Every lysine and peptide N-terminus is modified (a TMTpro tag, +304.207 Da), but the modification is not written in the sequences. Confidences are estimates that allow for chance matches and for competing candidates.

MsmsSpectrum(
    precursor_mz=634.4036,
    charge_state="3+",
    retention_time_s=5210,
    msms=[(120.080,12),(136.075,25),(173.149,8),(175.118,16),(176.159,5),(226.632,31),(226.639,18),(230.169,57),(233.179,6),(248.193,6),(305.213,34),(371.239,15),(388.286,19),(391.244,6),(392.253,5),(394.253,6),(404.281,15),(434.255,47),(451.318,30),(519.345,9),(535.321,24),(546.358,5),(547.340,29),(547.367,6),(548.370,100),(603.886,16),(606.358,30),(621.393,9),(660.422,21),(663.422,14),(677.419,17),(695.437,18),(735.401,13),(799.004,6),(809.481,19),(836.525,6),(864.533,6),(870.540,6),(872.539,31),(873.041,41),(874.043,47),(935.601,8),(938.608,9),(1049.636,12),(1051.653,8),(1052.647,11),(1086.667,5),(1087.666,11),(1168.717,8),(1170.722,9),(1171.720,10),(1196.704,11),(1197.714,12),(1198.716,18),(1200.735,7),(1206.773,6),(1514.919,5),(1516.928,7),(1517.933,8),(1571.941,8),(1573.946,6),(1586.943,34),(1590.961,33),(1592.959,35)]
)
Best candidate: EIIKNFPK - confident
Calculated mass: 1900.1968 Da
Error: -4.1 ppm
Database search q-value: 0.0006
Protein's organism: Mus musculus
Observed mass: 1900.189 Da
Assigned peaks: imm. F 120.08 | cleaved tag 305.21 | b1 434.26 | y1 451.32 | a2 519.35 | b2 547.34 | y2 548.37 | b5++ 603.89 | y5++ 621.39 | b3 660.42 | b6++ 677.42 | y3 695.44 | y4 809.48 | b5 1206.77

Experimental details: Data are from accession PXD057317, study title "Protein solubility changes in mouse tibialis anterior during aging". Derived from Mus musculus. Experimental condition: material: tibialis anterior muscle; fraction: 30. Cleavage enzyme: trypsin. Fragmentation by HCD; spectra measured on Orbitrap Exploris 480.